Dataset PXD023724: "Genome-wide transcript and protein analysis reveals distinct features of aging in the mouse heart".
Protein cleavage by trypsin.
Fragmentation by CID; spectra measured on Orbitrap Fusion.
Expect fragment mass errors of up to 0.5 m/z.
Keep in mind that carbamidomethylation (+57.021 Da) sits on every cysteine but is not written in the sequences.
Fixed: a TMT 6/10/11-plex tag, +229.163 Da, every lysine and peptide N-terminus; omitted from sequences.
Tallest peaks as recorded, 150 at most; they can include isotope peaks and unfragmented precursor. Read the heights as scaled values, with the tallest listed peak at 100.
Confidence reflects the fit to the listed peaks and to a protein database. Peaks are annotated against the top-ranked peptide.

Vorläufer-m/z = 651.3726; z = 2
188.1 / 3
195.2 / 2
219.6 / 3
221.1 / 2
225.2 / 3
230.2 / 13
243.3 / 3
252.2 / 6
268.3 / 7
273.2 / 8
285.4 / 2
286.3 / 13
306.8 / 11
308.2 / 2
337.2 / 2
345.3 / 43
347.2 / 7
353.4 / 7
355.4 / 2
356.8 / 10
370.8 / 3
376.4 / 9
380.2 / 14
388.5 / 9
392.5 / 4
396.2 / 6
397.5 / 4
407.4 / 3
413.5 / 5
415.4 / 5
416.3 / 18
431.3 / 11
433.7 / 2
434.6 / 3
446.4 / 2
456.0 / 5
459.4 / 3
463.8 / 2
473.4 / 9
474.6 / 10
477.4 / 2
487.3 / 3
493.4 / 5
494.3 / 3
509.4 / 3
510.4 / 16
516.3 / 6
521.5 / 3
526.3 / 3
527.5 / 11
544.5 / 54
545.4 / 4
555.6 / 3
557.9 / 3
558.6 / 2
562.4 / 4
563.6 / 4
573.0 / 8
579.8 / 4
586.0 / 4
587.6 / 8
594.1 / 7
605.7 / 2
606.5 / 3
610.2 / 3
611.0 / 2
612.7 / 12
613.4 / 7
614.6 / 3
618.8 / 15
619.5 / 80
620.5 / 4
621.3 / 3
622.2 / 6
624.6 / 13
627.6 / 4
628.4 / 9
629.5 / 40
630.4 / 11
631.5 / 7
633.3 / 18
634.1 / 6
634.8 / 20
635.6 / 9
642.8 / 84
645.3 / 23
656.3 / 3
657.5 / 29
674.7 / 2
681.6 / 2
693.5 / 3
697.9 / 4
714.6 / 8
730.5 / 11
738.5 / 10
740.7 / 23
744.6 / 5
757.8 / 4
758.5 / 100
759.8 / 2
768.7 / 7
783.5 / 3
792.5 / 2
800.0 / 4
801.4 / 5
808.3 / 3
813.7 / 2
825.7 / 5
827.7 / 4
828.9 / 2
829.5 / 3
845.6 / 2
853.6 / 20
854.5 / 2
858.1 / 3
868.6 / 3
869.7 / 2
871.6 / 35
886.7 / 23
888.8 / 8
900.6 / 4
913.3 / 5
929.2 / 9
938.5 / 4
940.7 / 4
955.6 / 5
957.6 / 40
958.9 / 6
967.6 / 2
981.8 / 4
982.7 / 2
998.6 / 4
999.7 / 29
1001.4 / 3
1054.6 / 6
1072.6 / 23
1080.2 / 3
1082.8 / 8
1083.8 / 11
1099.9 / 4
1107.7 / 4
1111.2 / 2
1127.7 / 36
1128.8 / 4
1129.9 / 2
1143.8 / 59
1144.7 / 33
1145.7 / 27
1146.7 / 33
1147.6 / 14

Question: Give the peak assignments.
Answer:
m/z 431.3: y3+ +QQR
m/z 758.5: y6+ +LTL
m/z 886.7: y7+ +Q
m/z 957.6: y8+ +A
m/z 345.3: b1+ +D
m/z 416.3: b2+ +A
m/z 657.5: b4+ +QL
m/z 871.6: b6+ +TL
m/z 999.7: b7+ +Q
m/z 1127.7: b8+ +Q
m/z 628.4: y5-NH3+
m/z 868.6: y7-H2O+
m/z 853.6: b6-H2O+
m/z 516.3: a3+
m/z 730.5: a5+
m/z 527.5: b3-NH3+ or y4-NH3+
m/z 544.5: y4+ or b3+
m/z 642.8: prec-H2O++
m/z 1128.8: b8+ isotope

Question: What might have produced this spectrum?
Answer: DAQLTLQQR - 99%

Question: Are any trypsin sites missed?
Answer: No, none.

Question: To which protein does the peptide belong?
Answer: NADH dehydrogenase [ubiquinone] 1 beta subcomplex subunit 7 (Ndufb7, Q9CR61), residues 48 to 56.